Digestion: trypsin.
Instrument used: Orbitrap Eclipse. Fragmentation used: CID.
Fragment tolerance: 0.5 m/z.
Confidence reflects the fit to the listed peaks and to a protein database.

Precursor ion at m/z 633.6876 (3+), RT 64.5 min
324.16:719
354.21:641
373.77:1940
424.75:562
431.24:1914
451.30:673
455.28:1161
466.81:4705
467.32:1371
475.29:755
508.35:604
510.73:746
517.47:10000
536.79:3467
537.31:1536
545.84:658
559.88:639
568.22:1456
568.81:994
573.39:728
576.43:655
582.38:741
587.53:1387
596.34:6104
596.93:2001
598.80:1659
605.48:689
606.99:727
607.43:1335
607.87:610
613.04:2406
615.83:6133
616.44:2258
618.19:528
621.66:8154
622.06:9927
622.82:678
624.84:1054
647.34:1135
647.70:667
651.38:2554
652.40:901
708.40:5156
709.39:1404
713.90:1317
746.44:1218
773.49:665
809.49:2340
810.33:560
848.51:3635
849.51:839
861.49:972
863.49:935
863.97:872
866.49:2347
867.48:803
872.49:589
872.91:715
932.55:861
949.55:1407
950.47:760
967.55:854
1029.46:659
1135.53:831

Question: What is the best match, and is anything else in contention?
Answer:
- (tmtpro)-TVAAVDATGTGPVTVVH (very high)

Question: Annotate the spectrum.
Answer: b8++ (517.47) | b11-H2O++ (615.83) | b10++ (596.34) | y7 (708.40) | b7++ (466.81) | b9-H2O++ (536.79) | y6 (651.38) | y9 (866.49) | y8 (809.49) | y7 13C (709.39) | b10-H2O++ (587.53) | b13-H2O++ (713.90) | b5 (746.44) | y4 (455.28) | b4 (647.34) | b11++ (624.84) | b6 (861.49) | b16-H2O++ (863.49) | y6 13C (652.40) | b7 (932.55) | y10 (967.55) | y9 13C (867.48) | y10-H2O++ (475.29) | b14++ (773.49) | b9++ (545.84) | b3 (576.43) | y3 (354.21) | b8-H2O++ (508.35) | b16++ (872.49) | y9-H2O++ (424.75) | y8 13C (810.33)